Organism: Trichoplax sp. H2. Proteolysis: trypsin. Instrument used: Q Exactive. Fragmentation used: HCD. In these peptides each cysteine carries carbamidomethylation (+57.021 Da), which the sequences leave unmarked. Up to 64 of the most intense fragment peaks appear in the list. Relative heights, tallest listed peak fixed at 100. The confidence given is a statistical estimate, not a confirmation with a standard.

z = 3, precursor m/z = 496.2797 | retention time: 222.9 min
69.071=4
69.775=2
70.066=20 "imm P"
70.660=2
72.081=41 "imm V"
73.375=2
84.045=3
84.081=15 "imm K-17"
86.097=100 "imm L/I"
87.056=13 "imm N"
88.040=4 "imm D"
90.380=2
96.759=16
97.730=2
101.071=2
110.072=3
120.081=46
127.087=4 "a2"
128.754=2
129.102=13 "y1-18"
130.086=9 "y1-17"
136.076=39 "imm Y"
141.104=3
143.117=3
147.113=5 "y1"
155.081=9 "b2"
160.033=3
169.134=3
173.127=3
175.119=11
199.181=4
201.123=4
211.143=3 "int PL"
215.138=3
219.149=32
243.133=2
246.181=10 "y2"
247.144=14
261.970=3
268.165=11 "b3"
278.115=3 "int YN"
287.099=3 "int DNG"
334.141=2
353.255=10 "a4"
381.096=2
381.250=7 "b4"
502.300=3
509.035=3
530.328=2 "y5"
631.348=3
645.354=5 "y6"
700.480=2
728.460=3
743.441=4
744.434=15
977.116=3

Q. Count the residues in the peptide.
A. The peptide is 14 residues long.

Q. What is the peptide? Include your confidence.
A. GPLIIYNADNGIVK
ID confidence: firm, 99%

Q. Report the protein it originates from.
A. Large ribosomal subunit protein uL4 C-terminal domain-containing protein (TRIADDRAFT_63312, B3RZ62, Trichoplax adhaerens), residues 183 to 196.

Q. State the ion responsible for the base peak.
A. You are looking at imm L/I at m/z 86.097, which corresponds to the immonium ion of leucine or isoleucine.

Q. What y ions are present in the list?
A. y1, y2, y5 and y6.